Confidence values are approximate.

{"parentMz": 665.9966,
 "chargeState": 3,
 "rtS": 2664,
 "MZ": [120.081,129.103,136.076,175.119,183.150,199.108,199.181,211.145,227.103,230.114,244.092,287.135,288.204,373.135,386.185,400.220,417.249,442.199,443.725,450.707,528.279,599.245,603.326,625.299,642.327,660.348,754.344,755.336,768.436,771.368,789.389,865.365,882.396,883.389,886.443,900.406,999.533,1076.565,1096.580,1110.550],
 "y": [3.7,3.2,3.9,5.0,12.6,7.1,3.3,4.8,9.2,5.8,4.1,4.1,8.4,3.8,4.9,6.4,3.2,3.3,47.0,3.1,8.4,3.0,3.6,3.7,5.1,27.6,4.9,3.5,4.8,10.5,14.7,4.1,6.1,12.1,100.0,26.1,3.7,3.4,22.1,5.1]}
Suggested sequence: TQGLQNEEPLPEGWEIR
Reliability: 0.99
Runners-up: none found
Calculated mass: 1994.9698 Da | Mass error: -0.9 ppm | Cleavages seen: 15 of 16 | Protein match: NEDD4-like E3 ubiquitin-protein ligase WWP1 (WWP1, Q9H0M0) | Residues: 489-505 | Species: Homo sapiens | Observed mass: 1994.968 Da | Order not shown by the fragments: T1-Q2
Labelled peaks:
175.119,y1
183.150,PL-CO internal
199.108,EP-CO internal
211.145,PL internal
227.103,EP internal
230.114,b2
244.092,NE internal
287.135,b3
288.204,y2
373.135,NEE internal
400.220,b4
417.249,y3
443.725,y7²⁺
528.279,b5
599.245,PEGWE internal
603.326,y4
625.299,b6-NH3
642.327,b6
660.348,y5
754.344,b7-NH3
771.368,b7
789.389,y6
882.396,b8-H2O
883.389,b8-NH3
886.443,y7
900.406,b8
999.533,y8
1096.580,y9
1110.550,b10

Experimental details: The sample under study is from Homo sapiens. Proteins were proteolysed with trypsin. Fragmentation by HCD.